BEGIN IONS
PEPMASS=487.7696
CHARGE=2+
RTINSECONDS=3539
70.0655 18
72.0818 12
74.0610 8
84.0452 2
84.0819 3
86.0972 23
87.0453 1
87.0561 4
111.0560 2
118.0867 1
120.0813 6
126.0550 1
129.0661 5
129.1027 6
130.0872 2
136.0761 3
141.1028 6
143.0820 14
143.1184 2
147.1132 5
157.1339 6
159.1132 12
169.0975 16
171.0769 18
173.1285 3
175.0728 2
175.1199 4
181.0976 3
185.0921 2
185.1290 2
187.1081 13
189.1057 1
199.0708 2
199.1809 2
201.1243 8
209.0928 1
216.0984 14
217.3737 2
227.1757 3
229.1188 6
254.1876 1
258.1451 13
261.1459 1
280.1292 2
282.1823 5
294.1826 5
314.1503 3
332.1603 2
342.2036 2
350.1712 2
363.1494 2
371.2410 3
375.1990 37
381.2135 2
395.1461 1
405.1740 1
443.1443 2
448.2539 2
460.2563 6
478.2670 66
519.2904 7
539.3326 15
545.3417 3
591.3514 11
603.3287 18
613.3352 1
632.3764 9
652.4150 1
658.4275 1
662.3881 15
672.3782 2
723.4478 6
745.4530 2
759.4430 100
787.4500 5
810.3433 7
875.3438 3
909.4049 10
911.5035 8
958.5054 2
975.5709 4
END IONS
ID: NTPAIPSFK - near certain, 99%
Modified residues: none; Molecular formula: C45H71N11O13; Precursor error: +1.4 ppm; Matched intensity: 54%; Species: Homo sapiens; Measured neutral mass: 973.525 Da; Stretches of unproven order: N1-T2
What each peak is: 70.0655 is immonium P | 74.0610 is immonium T | 84.0819 is immonium K-NH3 | 86.0972 is immonium L/I | 87.0561 is a1 | 120.0813 is immonium F | 129.1027 is y1-H2O | 130.0872 is y1-NH3 | 141.1028 is internal PA-CO | 147.1132 is y1 | 157.1339 is internal AI-CO | 169.0975 is internal PA | 185.0921 is internal PS | 185.1290 is internal AI | 199.0708 is b2-NH3 | 216.0984 is b2 | 282.1823 is internal PAI | 294.1826 is y2 | 314.1503 is internal PSF-H2O | 332.1603 is internal PSF | 381.2135 is y3 | 460.2563 is y4-H2O | 478.2670 is y4 | 591.3514 is y5 | 613.3352 is internal PAIPSF | 662.3881 is y6 | 759.4430 is y7

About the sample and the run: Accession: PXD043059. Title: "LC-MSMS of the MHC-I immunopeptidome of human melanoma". Taxon: Homo sapiens. Proteolytic digestion was not part of the sample preparation. These spectra were measured on orbitrap.